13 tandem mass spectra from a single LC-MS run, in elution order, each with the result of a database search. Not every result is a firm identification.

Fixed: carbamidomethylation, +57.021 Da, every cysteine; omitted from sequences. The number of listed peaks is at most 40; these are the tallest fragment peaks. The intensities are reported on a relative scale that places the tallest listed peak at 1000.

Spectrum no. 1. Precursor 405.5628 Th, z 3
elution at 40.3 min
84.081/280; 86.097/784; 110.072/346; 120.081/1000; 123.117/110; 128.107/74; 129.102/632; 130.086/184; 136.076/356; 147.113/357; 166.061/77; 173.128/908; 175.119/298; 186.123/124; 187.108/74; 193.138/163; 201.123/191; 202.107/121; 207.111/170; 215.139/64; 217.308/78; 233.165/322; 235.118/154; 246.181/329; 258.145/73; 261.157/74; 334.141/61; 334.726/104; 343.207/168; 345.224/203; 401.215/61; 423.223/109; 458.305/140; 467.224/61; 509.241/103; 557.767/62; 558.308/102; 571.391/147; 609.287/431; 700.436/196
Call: VDN(+0.98)GKELIAVR (fairly high, 90%)
Modifications: deamidation on N3 | Molecular formula: C52H91N15O18 | Cleavages seen: 6 of 10 | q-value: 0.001 | Protein: Fatty acid-binding protein, intestinal (Fabp2, P55050)
Peak assignments:
84.081/280 "immonium K-NH3"; 86.097/784 "immonium L/I"; 110.072/346 "unknown"; 120.081/1000 "unknown"; 123.117/110 "unknown"; 128.107/74 "unknown"; 129.102/632 "unknown"; 130.086/184 "unknown"; 136.076/356 "unknown"; 147.113/357 "unknown"; 166.061/77 "unknown"; 173.128/908 "unknown"; 175.119/298 "y1"; 186.123/124 "unknown"; 187.108/74 "a2"; 193.138/163 "unknown"; 201.123/191 "unknown"; 202.107/121 "unknown"; 207.111/170 "unknown"; 215.139/64 "unknown"; 217.308/78 "unknown"; 233.165/322 "unknown"; 235.118/154 "unknown"; 246.181/329 "unknown"; 258.145/73 "unknown"; 261.157/74 "unknown"; 334.141/61 "unknown"; 334.726/104 "unknown"; 343.207/168 "unknown"; 345.224/203 "y3"; 401.215/61 "unknown"; 423.223/109 "unknown"; 458.305/140 "y4"; 467.224/61 "unknown"; 509.241/103 "unknown"; 557.767/62 "unknown"; 558.308/102 "y10++"; 571.391/147 "y5"; 609.287/431 "unknown"; 700.436/196 "y6"

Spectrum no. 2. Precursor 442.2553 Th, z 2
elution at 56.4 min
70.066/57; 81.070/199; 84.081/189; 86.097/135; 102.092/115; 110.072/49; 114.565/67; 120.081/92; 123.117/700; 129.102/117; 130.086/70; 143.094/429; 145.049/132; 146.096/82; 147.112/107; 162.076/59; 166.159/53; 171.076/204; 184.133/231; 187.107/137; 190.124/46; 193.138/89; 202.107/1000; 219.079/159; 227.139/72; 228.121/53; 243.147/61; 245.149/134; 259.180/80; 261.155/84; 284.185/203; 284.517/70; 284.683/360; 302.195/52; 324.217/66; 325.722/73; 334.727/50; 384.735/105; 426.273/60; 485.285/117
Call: none found

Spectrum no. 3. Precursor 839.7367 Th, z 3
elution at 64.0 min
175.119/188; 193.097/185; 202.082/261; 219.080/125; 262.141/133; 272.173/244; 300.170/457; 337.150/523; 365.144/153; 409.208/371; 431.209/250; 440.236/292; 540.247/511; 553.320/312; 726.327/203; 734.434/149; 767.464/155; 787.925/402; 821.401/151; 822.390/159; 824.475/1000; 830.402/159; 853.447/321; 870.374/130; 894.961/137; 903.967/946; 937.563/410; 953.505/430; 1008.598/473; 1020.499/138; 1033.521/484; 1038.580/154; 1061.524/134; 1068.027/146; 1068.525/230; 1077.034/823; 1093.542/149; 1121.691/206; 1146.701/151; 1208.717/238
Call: SGGYSCVTMGGDHSLAIGTIIGHAR (high, 99%)
Modifications: only the fixed ones | Molecular formula: C105H169N33O35S2 | Cleavages seen: 16 of 24 | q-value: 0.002 | Protein: Arginase-2, mitochondrial (Arg2, O08691)
Peak assignments:
175.119/188 "y1"; 193.097/185 "unknown"; 202.082/261 "b3"; 219.080/125 "unknown"; 262.141/133 "unknown"; 272.173/244 "unknown"; 300.170/457 "unknown"; 337.150/523 "a4"; 365.144/153 "b4"; 409.208/371 "unknown"; 431.209/250 "unknown"; 440.236/292 "y4"; 540.247/511 "unknown"; 553.320/312 "y5"; 726.327/203 "unknown"; 734.434/149 "unknown"; 767.464/155 "y7"; 787.925/402 "y16++"; 821.401/151 "unknown"; 822.390/159 "unknown"; 824.475/1000 "y8"; 830.402/159 "unknown"; 853.447/321 "y17++"; 870.374/130 "unknown"; 894.961/137 "y18-H2O++"; 903.967/946 "y18++"; 937.563/410 "y9"; 953.505/430 "y19++"; 1008.598/473 "y10"; 1020.499/138 "unknown"; 1033.521/484 "y20++"; 1038.580/154 "unknown"; 1061.524/134 "unknown"; 1068.027/146 "y21-H2O++"; 1068.525/230 "y21-NH3++"; 1077.034/823 "y21++"; 1093.542/149 "unknown"; 1121.691/206 "y11"; 1146.701/151 "unknown"; 1208.717/238 "y12"

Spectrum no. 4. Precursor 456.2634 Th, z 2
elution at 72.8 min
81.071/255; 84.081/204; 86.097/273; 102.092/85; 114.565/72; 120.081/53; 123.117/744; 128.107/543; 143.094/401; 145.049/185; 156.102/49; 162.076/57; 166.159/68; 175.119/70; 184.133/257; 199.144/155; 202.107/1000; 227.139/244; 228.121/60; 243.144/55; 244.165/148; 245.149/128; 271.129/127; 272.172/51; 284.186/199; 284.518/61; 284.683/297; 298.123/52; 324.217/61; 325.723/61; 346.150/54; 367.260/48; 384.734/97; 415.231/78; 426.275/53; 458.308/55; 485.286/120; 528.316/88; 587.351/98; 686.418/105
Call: (+42.01)-LDLLGNPK (medium, 75%)
Peak assignments:
81.071/255 "unknown"; 84.081/204 "immonium K-NH3"; 86.097/273 "immonium L/I"; 102.092/85 "unknown"; 114.565/72 "unknown"; 120.081/53 "unknown"; 123.117/744 "unknown"; 128.107/543 "a1"; 143.094/401 "unknown"; 145.049/185 "unknown"; 156.102/49 "b1"; 162.076/57 "unknown"; 166.159/68 "unknown"; 175.119/70 "unknown"; 184.133/257 "unknown"; 199.144/155 "unknown"; 202.107/1000 "unknown"; 227.139/244 "y2-NH3"; 228.121/60 "unknown"; 243.144/55 "unknown"; 244.165/148 "y2"; 245.149/128 "unknown"; 271.129/127 "b2"; 272.172/51 "unknown"; 284.186/199 "unknown"; 284.518/61 "unknown"; 284.683/297 "unknown"; 298.123/52 "unknown"; 324.217/61 "unknown"; 325.723/61 "unknown"; 346.150/54 "unknown"; 367.260/48 "unknown"; 384.734/97 "unknown"; 415.231/78 "y4"; 426.275/53 "unknown"; 458.308/55 "unknown"; 485.286/120 "unknown"; 528.316/88 "y5"; 587.351/98 "unknown"; 686.418/105 "unknown"

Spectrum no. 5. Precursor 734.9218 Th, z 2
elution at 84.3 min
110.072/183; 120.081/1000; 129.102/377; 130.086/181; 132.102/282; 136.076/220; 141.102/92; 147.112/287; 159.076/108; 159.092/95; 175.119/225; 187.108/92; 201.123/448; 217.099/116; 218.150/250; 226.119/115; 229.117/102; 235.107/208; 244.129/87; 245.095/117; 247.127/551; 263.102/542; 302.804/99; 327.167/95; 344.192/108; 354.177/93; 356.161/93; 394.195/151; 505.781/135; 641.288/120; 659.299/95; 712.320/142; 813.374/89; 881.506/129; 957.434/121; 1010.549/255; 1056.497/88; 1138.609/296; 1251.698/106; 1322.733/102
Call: no peptide assigned

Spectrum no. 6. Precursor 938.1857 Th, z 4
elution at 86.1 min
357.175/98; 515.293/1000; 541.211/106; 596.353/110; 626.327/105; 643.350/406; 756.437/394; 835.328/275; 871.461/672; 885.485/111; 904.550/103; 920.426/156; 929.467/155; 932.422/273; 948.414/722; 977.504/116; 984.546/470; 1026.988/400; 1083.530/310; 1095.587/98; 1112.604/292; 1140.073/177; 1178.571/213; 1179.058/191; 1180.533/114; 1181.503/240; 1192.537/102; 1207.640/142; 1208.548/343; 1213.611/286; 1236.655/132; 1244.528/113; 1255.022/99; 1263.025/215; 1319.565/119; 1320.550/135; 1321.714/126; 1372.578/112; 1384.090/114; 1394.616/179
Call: unidentified

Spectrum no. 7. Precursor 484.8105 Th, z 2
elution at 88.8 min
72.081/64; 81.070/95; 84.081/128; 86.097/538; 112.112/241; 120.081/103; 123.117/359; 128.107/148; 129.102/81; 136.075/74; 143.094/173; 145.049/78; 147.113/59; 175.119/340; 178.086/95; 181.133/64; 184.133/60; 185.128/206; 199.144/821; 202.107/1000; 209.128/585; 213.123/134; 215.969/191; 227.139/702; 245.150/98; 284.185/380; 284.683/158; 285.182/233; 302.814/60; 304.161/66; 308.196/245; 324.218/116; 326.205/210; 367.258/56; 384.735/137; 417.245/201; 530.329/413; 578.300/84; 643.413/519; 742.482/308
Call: (+26.02)-LSVLLLER (fairly high, 85%)
Modifications: an acetaldehyde adduct on the N-terminus | Cleavages seen: 6 of 7 | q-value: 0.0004
Peak assignments:
72.081/64 "immonium V"; 81.070/95 "unknown"; 84.081/128 "unknown"; 86.097/538 "immonium L/I"; 112.112/241 "a1"; 120.081/103 "unknown"; 123.117/359 "unknown"; 128.107/148 "unknown"; 129.102/81 "unknown"; 136.075/74 "unknown"; 143.094/173 "unknown"; 145.049/78 "unknown"; 147.113/59 "unknown"; 175.119/340 "y1"; 178.086/95 "unknown"; 181.133/64 "unknown"; 184.133/60 "unknown"; 185.128/206 "unknown"; 199.144/821 "a2"; 202.107/1000 "unknown"; 209.128/585 "b2-H2O"; 213.123/134 "unknown"; 215.969/191 "unknown"; 227.139/702 "b2"; 245.150/98 "unknown"; 284.185/380 "unknown"; 284.683/158 "unknown"; 285.182/233 "unknown"; 302.814/60 "unknown"; 304.161/66 "y2"; 308.196/245 "b3-H2O"; 324.218/116 "unknown"; 326.205/210 "b3"; 367.258/56 "unknown"; 384.735/137 "unknown"; 417.245/201 "y3"; 530.329/413 "y4"; 578.300/84 "unknown"; 643.413/519 "y5"; 742.482/308 "y6"

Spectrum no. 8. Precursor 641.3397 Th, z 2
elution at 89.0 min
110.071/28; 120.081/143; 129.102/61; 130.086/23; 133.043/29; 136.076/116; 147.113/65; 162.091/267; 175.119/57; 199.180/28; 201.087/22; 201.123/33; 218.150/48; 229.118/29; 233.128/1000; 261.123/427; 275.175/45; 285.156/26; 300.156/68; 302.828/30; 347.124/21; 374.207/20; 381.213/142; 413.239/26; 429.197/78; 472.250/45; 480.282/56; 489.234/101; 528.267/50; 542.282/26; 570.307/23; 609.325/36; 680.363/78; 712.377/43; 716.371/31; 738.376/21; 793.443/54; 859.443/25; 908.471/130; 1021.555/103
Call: (+26.02)-AYIDLAEVYAK (fairly high, 85%)
Modifications: an acetaldehyde adduct on the N-terminus | Cleavages seen: 9 of 10 | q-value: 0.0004 | Protein: Interferon induced protein with tetratricopeptide repeats 1B like 2 (Ifit1bl2, Q3U687)
Peak assignments:
110.071/28 "unknown"; 120.081/143 "unknown"; 129.102/61 "y1-H2O"; 130.086/23 "y1-NH3"; 133.043/29 "unknown"; 136.076/116 "immonium Y"; 147.113/65 "y1"; 162.091/267 "unknown"; 175.119/57 "unknown"; 199.180/28 "unknown"; 201.087/22 "internal AE"; 201.123/33 "y2-NH3"; 218.150/48 "y2"; 229.118/29 "internal ID"; 233.128/1000 "a2"; 261.123/427 "b2"; 275.175/45 "unknown"; 285.156/26 "unknown"; 300.156/68 "internal DLA"; 302.828/30 "unknown"; 347.124/21 "unknown"; 374.207/20 "b3"; 381.213/142 "y3"; 413.239/26 "internal IDLA"; 429.197/78 "internal DLAE"; 472.250/45 "unknown"; 480.282/56 "y4"; 489.234/101 "b4"; 528.267/50 "unknown"; 542.282/26 "unknown"; 570.307/23 "unknown"; 609.325/36 "y5"; 680.363/78 "y6"; 712.377/43 "unknown"; 716.371/31 "unknown"; 738.376/21 "unknown"; 793.443/54 "y7"; 859.443/25 "unknown"; 908.471/130 "y8"; 1021.555/103 "y9"

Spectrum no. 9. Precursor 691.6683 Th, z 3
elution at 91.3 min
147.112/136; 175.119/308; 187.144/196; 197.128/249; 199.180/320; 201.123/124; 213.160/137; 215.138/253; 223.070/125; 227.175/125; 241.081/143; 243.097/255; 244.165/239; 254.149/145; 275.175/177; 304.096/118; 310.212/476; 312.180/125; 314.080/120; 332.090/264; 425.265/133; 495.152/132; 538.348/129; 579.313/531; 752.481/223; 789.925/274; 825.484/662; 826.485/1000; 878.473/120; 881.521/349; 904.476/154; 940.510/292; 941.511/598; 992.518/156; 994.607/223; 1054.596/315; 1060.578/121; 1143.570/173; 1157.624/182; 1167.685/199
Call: (+42.01)-CEYPAACNALETLLIHR (medium, 80%)
Peak assignments:
147.112/136 "unknown"; 175.119/308 "y1"; 187.144/196 "unknown"; 197.128/249 "unknown"; 199.180/320 "unknown"; 201.123/124 "unknown"; 213.160/137 "unknown"; 215.138/253 "unknown"; 223.070/125 "unknown"; 227.175/125 "unknown"; 241.081/143 "unknown"; 243.097/255 "unknown"; 244.165/239 "unknown"; 254.149/145 "unknown"; 275.175/177 "unknown"; 304.096/118 "a2"; 310.212/476 "unknown"; 312.180/125 "y2"; 314.080/120 "b2-H2O"; 332.090/264 "b2"; 425.265/133 "y3"; 495.152/132 "b3"; 538.348/129 "y4"; 579.313/531 "unknown"; 752.481/223 "y6"; 789.925/274 "y14++"; 825.484/662 "unknown"; 826.485/1000 "unknown"; 878.473/120 "unknown"; 881.521/349 "y7"; 904.476/154 "unknown"; 940.510/292 "unknown"; 941.511/598 "unknown"; 992.518/156 "unknown"; 994.607/223 "y8"; 1054.596/315 "unknown"; 1060.578/121 "unknown"; 1143.570/173 "unknown"; 1157.624/182 "unknown"; 1167.685/199 "unknown"

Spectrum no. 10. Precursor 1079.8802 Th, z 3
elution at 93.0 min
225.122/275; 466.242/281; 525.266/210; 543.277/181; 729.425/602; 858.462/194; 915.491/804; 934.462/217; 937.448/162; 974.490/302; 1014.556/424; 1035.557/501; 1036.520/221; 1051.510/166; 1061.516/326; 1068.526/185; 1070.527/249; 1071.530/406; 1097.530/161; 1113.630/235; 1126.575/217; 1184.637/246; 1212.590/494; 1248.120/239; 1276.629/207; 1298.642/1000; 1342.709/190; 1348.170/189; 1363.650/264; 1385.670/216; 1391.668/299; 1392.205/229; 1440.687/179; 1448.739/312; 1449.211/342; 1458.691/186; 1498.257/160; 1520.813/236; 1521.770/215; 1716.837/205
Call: (+42.01)-LSVNSVTAGDYSRPLHISTFINELDSGFR (low, 40%)
Peak assignments:
225.122/275 "b2-H2O"; 466.242/281 "y4"; 525.266/210 "b5-H2O"; 543.277/181 "b5"; 729.425/602 "unknown"; 858.462/194 "unknown"; 915.491/804 "unknown"; 934.462/217 "unknown"; 937.448/162 "y8"; 974.490/302 "unknown"; 1014.556/424 "unknown"; 1035.557/501 "unknown"; 1036.520/221 "y18-NH3++"; 1051.510/166 "unknown"; 1061.516/326 "unknown"; 1068.526/185 "unknown"; 1070.527/249 "unknown"; 1071.530/406 "unknown"; 1097.530/161 "unknown"; 1113.630/235 "unknown"; 1126.575/217 "y19++"; 1184.637/246 "unknown"; 1212.590/494 "y21++"; 1248.120/239 "y22++"; 1276.629/207 "unknown"; 1298.642/1000 "y11"; 1342.709/190 "unknown"; 1348.170/189 "y24++"; 1363.650/264 "unknown"; 1385.670/216 "y12"; 1391.668/299 "y25++"; 1392.205/229 "unknown"; 1440.687/179 "unknown"; 1448.739/312 "y26++"; 1449.211/342 "unknown"; 1458.691/186 "unknown"; 1498.257/160 "y27++"; 1520.813/236 "unknown"; 1521.770/215 "unknown"; 1716.837/205 "unknown"

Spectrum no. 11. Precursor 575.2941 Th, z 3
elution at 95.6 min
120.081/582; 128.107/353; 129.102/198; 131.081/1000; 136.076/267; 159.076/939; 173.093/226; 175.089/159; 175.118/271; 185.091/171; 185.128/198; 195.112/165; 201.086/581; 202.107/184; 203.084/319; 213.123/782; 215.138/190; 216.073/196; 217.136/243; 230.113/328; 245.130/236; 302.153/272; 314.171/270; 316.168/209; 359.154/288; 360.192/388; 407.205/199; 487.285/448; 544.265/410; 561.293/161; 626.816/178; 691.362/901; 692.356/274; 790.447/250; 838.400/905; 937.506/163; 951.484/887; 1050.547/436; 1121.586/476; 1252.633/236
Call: SAAEIMAVLFFHTMR (high, 99%)
Modifications: none | Molecular formula: C78H122N20O20S2 | Cleavages seen: 11 of 14 | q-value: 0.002 | Protein: Transketolase (Tkt, P40142)
Peak assignments:
120.081/582 "immonium F"; 128.107/353 "unknown"; 129.102/198 "unknown"; 131.081/1000 "a2"; 136.076/267 "unknown"; 159.076/939 "b2"; 173.093/226 "internal AE-CO"; 175.089/159 "internal MA-CO"; 175.118/271 "y1"; 185.091/171 "unknown"; 185.128/198 "unknown"; 195.112/165 "unknown"; 201.086/581 "internal AE"; 202.107/184 "unknown"; 203.084/319 "internal MA"; 213.123/782 "unknown"; 215.138/190 "unknown"; 216.073/196 "unknown"; 217.136/243 "internal IM-CO"; 230.113/328 "b3"; 245.130/236 "internal IM"; 302.153/272 "internal MAV"; 314.171/270 "internal AEI"; 316.168/209 "internal IMA"; 359.154/288 "b4"; 360.192/388 "unknown"; 407.205/199 "y3"; 487.285/448 "unknown"; 544.265/410 "y4"; 561.293/161 "y9++"; 626.816/178 "y10++"; 691.362/901 "unknown"; 692.356/274 "unknown"; 790.447/250 "unknown"; 838.400/905 "y6"; 937.506/163 "unknown"; 951.484/887 "y7"; 1050.547/436 "y8"; 1121.586/476 "y9"; 1252.633/236 "y10"

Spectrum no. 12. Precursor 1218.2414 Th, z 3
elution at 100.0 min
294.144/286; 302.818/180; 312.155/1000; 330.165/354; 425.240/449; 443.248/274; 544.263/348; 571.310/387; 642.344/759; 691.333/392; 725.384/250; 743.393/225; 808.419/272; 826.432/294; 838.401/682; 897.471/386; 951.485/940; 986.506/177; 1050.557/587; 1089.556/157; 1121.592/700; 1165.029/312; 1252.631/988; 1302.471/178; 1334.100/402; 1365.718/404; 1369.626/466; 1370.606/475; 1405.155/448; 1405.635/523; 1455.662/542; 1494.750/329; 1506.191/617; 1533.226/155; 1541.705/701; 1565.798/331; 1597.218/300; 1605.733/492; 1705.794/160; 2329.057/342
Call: (+42.01)-ISSIQATTAAGSGHPTSCCSAAEIMAVLFFHTMR (fairly high, 90%)
Modifications: acetylation on the N-terminus | Molecular formula: C155H246N44O50S4 | Cleavages seen: 19 of 33 | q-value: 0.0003 | Protein: Transketolase (Tkt, P40142)
Peak assignments:
294.144/286 "unknown"; 302.818/180 "unknown"; 312.155/1000 "b3-H2O"; 330.165/354 "b3"; 425.240/449 "b4-H2O"; 443.248/274 "b4"; 544.263/348 "y4"; 571.310/387 "b5"; 642.344/759 "b6"; 691.333/392 "y5"; 725.384/250 "b7-H2O"; 743.393/225 "b7"; 808.419/272 "unknown"; 826.432/294 "b8-H2O"; 838.401/682 "y6"; 897.471/386 "b9-H2O"; 951.485/940 "y7"; 986.506/177 "b10"; 1050.557/587 "y8"; 1089.556/157 "unknown"; 1121.592/700 "y9"; 1165.029/312 "y20++"; 1252.631/988 "y10"; 1302.471/178 "unknown"; 1334.100/402 "y24++"; 1365.718/404 "y11"; 1369.626/466 "y25++"; 1370.606/475 "unknown"; 1405.155/448 "unknown"; 1405.635/523 "unknown"; 1455.662/542 "y27++"; 1494.750/329 "y12"; 1506.191/617 "y28++"; 1533.226/155 "unknown"; 1541.705/701 "y29++"; 1565.798/331 "y13"; 1597.218/300 "y30-NH3++"; 1605.733/492 "y30++"; 1705.794/160 "y32++"; 2329.057/342 "y20"

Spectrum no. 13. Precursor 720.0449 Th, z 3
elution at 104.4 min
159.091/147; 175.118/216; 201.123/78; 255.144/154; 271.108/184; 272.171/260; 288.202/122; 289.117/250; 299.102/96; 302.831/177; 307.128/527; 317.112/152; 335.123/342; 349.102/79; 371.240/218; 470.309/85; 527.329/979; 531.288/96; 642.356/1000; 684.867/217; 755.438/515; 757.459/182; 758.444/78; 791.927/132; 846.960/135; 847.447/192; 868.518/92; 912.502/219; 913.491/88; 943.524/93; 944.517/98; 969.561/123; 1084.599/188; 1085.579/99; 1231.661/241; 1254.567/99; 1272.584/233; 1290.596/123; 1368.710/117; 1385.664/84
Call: (+42.01)-EYLQTLHFDTLLDGVVPR (medium, 80%)
Peak assignments:
159.091/147 "unknown"; 175.118/216 "y1"; 201.123/78 "unknown"; 255.144/154 "y2-NH3"; 271.108/184 "unknown"; 272.171/260 "y2"; 288.202/122 "unknown"; 289.117/250 "unknown"; 299.102/96 "unknown"; 302.831/177 "unknown"; 307.128/527 "a2"; 317.112/152 "b2-H2O"; 335.123/342 "b2"; 349.102/79 "unknown"; 371.240/218 "y3"; 470.309/85 "y4"; 527.329/979 "y5"; 531.288/96 "unknown"; 642.356/1000 "y6"; 684.867/217 "y12++"; 755.438/515 "y7"; 757.459/182 "unknown"; 758.444/78 "unknown"; 791.927/132 "y14++"; 846.960/135 "y15-H2O++"; 847.447/192 "y15-NH3++"; 868.518/92 "y8"; 912.502/219 "y16++"; 913.491/88 "unknown"; 943.524/93 "unknown"; 944.517/98 "unknown"; 969.561/123 "y9"; 1084.599/188 "y10"; 1085.579/99 "unknown"; 1231.661/241 "y11"; 1254.567/99 "unknown"; 1272.584/233 "b10-H2O"; 1290.596/123 "b10"; 1368.710/117 "y12"; 1385.664/84 "b11-H2O"

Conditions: The biological source of the sample is Mus musculus. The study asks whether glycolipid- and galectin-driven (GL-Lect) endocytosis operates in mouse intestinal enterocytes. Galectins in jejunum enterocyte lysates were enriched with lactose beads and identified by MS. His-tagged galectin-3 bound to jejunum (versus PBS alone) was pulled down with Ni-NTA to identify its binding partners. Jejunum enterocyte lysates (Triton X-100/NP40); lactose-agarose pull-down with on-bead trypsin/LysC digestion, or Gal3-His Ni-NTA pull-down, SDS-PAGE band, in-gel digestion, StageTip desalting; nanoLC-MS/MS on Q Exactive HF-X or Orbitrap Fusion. Experimental condition: strain: C57BL/6; material: jejunum enterocytes. Peptides were produced with trypsin as the protease. Acquired with HCD fragmentation.